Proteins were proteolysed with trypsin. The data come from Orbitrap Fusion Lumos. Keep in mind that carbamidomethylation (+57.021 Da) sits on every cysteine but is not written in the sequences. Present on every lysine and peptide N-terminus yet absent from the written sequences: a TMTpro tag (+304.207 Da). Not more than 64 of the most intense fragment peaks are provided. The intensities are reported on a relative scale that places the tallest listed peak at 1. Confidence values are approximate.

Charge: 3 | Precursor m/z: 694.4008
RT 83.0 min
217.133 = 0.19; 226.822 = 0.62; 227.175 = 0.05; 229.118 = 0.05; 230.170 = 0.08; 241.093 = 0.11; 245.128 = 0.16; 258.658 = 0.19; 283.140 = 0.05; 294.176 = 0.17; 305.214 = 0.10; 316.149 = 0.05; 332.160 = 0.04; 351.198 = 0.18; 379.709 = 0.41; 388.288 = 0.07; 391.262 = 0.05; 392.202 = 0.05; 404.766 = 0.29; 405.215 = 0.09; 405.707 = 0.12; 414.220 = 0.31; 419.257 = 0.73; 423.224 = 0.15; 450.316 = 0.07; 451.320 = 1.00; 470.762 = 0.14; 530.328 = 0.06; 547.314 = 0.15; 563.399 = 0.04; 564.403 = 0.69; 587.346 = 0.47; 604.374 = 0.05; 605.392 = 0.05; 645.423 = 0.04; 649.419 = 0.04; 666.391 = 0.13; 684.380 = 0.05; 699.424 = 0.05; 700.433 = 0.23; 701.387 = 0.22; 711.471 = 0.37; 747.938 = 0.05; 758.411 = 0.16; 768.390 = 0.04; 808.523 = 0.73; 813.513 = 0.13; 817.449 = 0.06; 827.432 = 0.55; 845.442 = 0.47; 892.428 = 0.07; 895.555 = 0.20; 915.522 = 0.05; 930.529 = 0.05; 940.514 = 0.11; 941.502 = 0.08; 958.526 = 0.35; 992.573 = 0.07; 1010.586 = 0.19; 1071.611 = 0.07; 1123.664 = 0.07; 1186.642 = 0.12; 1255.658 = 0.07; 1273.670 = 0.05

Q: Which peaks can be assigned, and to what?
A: 451.32 -> y(1), 808.52 -> y(4), 419.26 -> b(1), 564.40 -> y(2), 827.43 -> b(6)-H2O, 587.35 -> b(3), 845.44 -> b(6), 711.47 -> y(3), 958.53 -> b(7), 404.77 -> y(4)^2, 701.39 -> b(4), 895.56 -> y(5), 217.13 -> int(PF-CO), 1010.59 -> y(6), 245.13 -> int(PF), 758.41 -> b(5), 1186.64 -> b(9), 940.51 -> b(7)-H2O, 305.21 -> cleaved tag, 941.50 -> b(7)-NH3, 1071.61 -> b(8), 1255.66 -> b(10)-H2O, 1123.66 -> y(7), 992.57 -> y(6)-H2O, 817.45 -> a(6), 1273.67 -> b(10), 283.14 -> int(PAN), 229.12 -> int(LD), 930.53 -> a(7), 316.15 -> int(LDS), 391.26 -> a(1), 227.18 -> int(LL), 332.16 -> int(SPF)

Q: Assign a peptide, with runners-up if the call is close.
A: {"NPANGSLLDSPFLK": "very high"}

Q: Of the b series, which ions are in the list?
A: b1, b3, b4, b5, b6, b7, b8, b9 and b10.